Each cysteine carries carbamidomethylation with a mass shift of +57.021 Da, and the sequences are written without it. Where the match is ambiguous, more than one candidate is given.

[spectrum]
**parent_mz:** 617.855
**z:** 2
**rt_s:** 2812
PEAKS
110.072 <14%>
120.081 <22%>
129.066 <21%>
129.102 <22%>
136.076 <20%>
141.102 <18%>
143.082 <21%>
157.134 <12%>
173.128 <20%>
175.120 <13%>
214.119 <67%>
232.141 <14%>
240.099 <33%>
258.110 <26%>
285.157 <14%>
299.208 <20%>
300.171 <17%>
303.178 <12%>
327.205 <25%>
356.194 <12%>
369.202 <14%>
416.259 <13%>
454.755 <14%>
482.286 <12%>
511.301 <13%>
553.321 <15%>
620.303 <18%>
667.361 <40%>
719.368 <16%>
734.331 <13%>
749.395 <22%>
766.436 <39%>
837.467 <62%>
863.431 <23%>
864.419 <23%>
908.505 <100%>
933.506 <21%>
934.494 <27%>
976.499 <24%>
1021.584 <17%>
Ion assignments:
* 175.120 = y1
* 232.141 = y2
* 369.202 = y3
* 482.286 = y4
* 553.321 = y5
* 667.361 = y6
* 766.436 = y7
* 837.467 = y8
* 908.505 = y9
* 454.755 = y9++
* 1021.584 = y10
* 511.301 = y10++
* 143.082 = b2
* 214.119 = b3
* 327.205 = b4
* 749.395 = y7-NH3
* 299.208 = a4
* 285.157 = int. AVN
* 356.194 = int. AAVN
* 110.072 = Imm-H
First choice: AAAIAAVNALHGR (prob. 99%)
Modifications: none | Theoretical neutral mass: 1233.6942 Da | Share of listed intensity explained: 58% | From protein: RNA-binding protein 39 (RBM39, Q14498) | Taxon: Homo sapiens | Precursor neutral mass: 1233.695 Da | Cleavage: one end was not made by the enzyme | Order taken from the database: none

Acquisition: The origin of the sample is Homo sapiens. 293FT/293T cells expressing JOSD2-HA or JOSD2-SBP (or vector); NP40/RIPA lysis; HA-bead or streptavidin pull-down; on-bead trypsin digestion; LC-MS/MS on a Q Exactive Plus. Experimental condition: material: cell lysate affinity pull-down. Proteins were subjected to digestion with trypsin. The mass spectrometer used was Q Exactive Plus, with HCD as the fragmentation method.